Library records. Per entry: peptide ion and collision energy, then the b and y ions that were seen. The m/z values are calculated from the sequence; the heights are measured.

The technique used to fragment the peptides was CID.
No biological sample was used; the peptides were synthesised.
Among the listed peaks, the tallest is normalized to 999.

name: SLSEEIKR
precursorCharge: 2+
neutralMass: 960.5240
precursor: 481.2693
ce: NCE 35
mz: [175.119,201.123,288.155,303.214,337.695,381.211,416.298,417.198,437.753,545.341,546.241,659.325,674.383,761.415,787.420]
intensity: [100,150,50,60,20,869,160,30,90,200,70,30,170,999,30]
assignment: ["y1","b2","b3","y2","y5^2","y6^2","y3","b4","y7^2","y4","b5","b6","y5","y6","b7"]

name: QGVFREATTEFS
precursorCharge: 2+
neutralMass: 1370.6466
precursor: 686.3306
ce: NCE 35
mz: [253.118,285.156,382.161,432.224,445.230,483.209,495.754,560.275,584.256,588.325,593.791,622.301,633.809,655.293,717.368,784.336,788.405,889.453,940.437,990.500,1087.505,1119.543,1186.574]
intensity: [260,70,50,20,20,110,50,789,160,40,30,30,999,70,50,40,220,230,40,200,110,400,30]
assignment: ["y2","b3","y3","b4","b8^2","y4","b9^2","b10^2","y5","b5","y10^2","y11^2","b11^2","y6","b6","y7","b7","b8","y8","b9","y9","b10","y10"]

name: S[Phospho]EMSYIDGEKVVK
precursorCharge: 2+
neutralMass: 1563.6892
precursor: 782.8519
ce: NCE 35
mz: [246.181,297.048,330.208,345.250,387.721,428.089,444.263,473.345,515.121,525.795,569.311,602.387,610.731,634.831,659.409,660.265,678.184,699.353,709.799,774.436,791.268,887.520,906.295,1050.583,1092.359,1137.615,1220.454,1268.656,1319.522,1418.591]
intensity: [80,40,280,70,10,150,20,270,50,50,340,80,60,999,999,430,40,490,110,509,30,629,90,380,40,629,30,10,80,180]
assignment: ["y2","b2","y6^2","y3","y7^2","b3","y8^2","y4","b4","y9^2","y10^2","y5","b10^2","y11^2","y6","b11^2","b5","y12^2","b12^2","y7","b6","y8","b7","y9","b9","y10","b10","y11","b11","b12"]

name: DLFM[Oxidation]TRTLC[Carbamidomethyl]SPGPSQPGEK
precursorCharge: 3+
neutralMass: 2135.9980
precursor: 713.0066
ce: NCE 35
mz: [229.118,371.690,376.187,400.201,430.230,448.727,492.243,497.755,523.222,558.288,572.259,577.770,621.286,624.270,669.813,698.323,742.373,746.850,757.375,780.371,790.366,799.394,854.395,881.419,896.447,902.921,931.432,954.951,983.479,994.503,995.953,1011.493,1143.510,1154.533,1241.565,1395.640]
intensity: [20,90,50,40,420,999,390,140,50,70,150,160,500,40,110,350,330,30,50,40,70,260,320,240,559,160,30,120,180,120,180,10,70,150,350,30]
assignment: ["b2","y7^2","b3","y8^2","y4","y9^2","y10^2","b8^2","b4","y5","y11^2","b9^2","b10^2","b5","b11^2","b12^2","y7","b13^2","y14^2","b6","b14^2","y8","b15^2","b7","y9","b16^2","b17^2","y17^2","y10","b8","b18^2","y18^2","y11","b9","b10","b12"]

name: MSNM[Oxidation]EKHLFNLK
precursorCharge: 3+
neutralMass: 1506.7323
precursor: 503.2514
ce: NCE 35
mz: [147.113,219.080,260.197,261.158,317.700,333.123,369.151,374.240,386.229,437.681,450.277,480.158,494.223,514.798,521.308,567.757,588.316,609.201,624.779,634.392,645.337,681.321,688.853,737.296,771.451]
intensity: [60,70,70,100,90,50,50,100,110,120,200,80,869,20,120,60,90,70,250,180,400,270,999,10,50]
assignment: ["y1","b2","y2","y4^2","y5^2","b3","b6^2","y3","y6^2","b7^2","y7^2","b4","b8^2","y8^2","y4","b9^2","y9^2","b5","b10^2","y5","y10^2","b11^2","y11^2","b6","y6"]

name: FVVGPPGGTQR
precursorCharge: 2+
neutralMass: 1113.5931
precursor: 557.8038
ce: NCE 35
mz: [247.144,259.638,308.164,346.213,356.690,385.201,403.234,404.225,434.735,461.247,484.270,500.287,518.268,597.340,615.321,654.361,711.382,712.374,769.395,868.464,940.489]
intensity: [350,20,30,150,869,100,150,40,999,20,20,20,40,10,150,10,10,609,749,440,10]
assignment: ["b2","y5^2","y6^2","b3","y7^2","y8^2","b4","y3","y9^2","y4","y10^2","b5","y5","b6","y6","b7","b8","y7","y8","y9","b10"]

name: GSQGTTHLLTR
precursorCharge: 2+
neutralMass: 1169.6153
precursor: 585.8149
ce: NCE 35
mz: [175.119,273.119,276.167,320.200,330.141,370.724,389.251,421.248,431.188,448.235,449.759,498.759,502.335,513.788,532.236,557.304,639.394,669.295,740.441,782.379,841.489,895.463,898.510,996.511,1026.569]
intensity: [70,30,310,50,70,30,609,50,100,10,450,50,609,569,50,380,729,250,809,360,400,320,999,140,50]
assignment: ["y1","b3","y2","y5^2","b4","y6^2","y3","y7^2","b5","b9^2","y8^2","b10^2","y4","y9^2","b6","y10^2","y5","b7","y6","b8","y7","b9","y8","b10","y9"]

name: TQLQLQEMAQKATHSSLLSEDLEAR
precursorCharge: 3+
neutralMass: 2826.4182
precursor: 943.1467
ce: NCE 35
mz: [302.158,343.198,375.199,410.196,466.738,471.256,488.283,523.280,566.796,584.340,603.310,610.312,650.340,678.841,712.399,729.365,732.352,736.382,764.884,804.912,819.384,828.931,841.441,848.428,891.944,892.961,928.479,932.468,948.486,972.482,993.999,1005.028,1043.519,1045.552,1048.544,1058.521,1113.065,1122.550,1132.584,1170.579,1171.578,1179.092,1219.616,1227.121,1243.121,1291.642,1299.673,1327.161,1356.675,1370.710,1457.723,1471.757,1528.760]
intensity: [12,84,36,36,36,72,313,24,84,156,241,24,48,180,144,84,193,72,193,301,734,217,180,361,205,241,650,662,60,84,253,217,96,253,108,493,132,662,409,493,325,939,493,156,566,470,999,120,120,84,108,84,120]
assignment: ["y5^2","b3","y3","y7^2","y8^2","b4","y4","y9^2","y10^2","b5","y5","y11^2","b11^2","y12^2","b6","y13^2","y6","b13^2","y14^2","b14^2","y7","y15^2","b7","b15^2","b16^2","y16^2","y17^2","y8","b17^2","b8","y18^2","b18^2","b9","y9","b19^2","y19^2","b20^2","y20^2","y10","b21^2","b10","y21^2","y11","b22^2","y22^2","b23^2","b11","b24^2","y12","b12","y13","b13","y14"]

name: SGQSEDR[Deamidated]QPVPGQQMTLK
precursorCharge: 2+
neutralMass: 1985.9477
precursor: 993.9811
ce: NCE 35
mz: [489.194,492.285,604.221,620.344,761.306,814.409,857.925,889.365,902.476,920.928,921.954,986.417,1085.486,1098.598,1226.656,1367.619,1383.741,1495.677,1498.768,1626.718]
intensity: [10,10,30,20,40,10,10,90,999,10,20,20,400,410,60,20,30,10,20,10]
assignment: ["b5","y4","b6","y5","b7","y14^2","y15^2","b8","y8","b17^2","y16^2","b9","b10","y10","y11","b13","y12","b14","y13","b15"]

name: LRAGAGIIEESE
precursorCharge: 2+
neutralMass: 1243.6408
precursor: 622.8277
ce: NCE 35
mz: [235.092,263.658,270.192,341.230,364.135,376.742,398.251,441.264,469.288,493.178,505.785,526.310,549.301,566.286,606.262,639.394,719.346,752.478,776.367,847.404,881.520,904.426,975.463,1010.563,1097.595]
intensity: [280,20,50,30,100,10,30,80,110,270,230,160,709,40,360,719,30,999,60,40,549,20,150,649,150]
assignment: ["y2","b6^2","b2","b3","y3","b8^2","b4","b9^2","b5","y4","b10^2","b6","b11^2","y11^2","y5","b7","y6","b8","y7","y8","b9","y9","y10","b10","b11"]

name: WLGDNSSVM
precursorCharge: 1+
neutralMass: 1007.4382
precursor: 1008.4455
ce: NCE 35
mz: [300.171,472.219,537.234,586.262,652.261,673.294,709.282,760.326,822.366,859.394]
intensity: [13,240,40,120,53,186,253,266,27,999]
assignment: ["b2","b4","y5","b5","y6","b6","y7","b7","y8","b8"]